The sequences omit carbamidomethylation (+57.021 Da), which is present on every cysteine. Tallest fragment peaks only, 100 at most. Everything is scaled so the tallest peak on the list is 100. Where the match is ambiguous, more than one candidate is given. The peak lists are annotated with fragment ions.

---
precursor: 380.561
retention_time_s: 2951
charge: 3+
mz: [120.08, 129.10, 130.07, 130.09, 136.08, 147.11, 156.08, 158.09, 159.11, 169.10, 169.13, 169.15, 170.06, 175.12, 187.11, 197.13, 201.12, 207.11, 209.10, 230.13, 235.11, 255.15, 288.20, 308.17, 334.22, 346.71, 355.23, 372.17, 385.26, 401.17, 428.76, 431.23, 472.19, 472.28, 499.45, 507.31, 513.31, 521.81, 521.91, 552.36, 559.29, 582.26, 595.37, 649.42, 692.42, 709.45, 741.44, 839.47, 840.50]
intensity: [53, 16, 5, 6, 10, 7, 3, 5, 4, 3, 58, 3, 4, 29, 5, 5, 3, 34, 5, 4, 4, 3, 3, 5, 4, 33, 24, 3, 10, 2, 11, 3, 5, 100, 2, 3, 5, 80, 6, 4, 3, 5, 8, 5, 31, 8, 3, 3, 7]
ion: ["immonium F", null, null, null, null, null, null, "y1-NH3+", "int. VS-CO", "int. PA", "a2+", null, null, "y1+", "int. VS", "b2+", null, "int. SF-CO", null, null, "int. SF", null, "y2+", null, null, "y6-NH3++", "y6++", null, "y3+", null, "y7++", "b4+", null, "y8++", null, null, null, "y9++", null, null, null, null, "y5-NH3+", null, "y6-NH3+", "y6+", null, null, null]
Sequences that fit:
- PVSFPARPIR [99%]
PTMs: none; Share of listed intensity explained: 79%; Bonds covered: 7 of 9; Neutral mass: 1138.661 Da

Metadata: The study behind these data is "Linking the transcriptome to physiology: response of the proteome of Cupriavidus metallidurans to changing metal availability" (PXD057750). Taxon: Cupriavidus metallidurans CH34. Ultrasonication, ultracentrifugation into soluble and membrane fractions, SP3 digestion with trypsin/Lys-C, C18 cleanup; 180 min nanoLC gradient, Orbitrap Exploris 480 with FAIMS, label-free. The sample: medium: Tris-buffered mineral salt medium with sodium gluconate. Digestion enzyme: trypsin. The mass spectrometer used was Orbitrap Exploris 480, with HCD as the fragmentation method.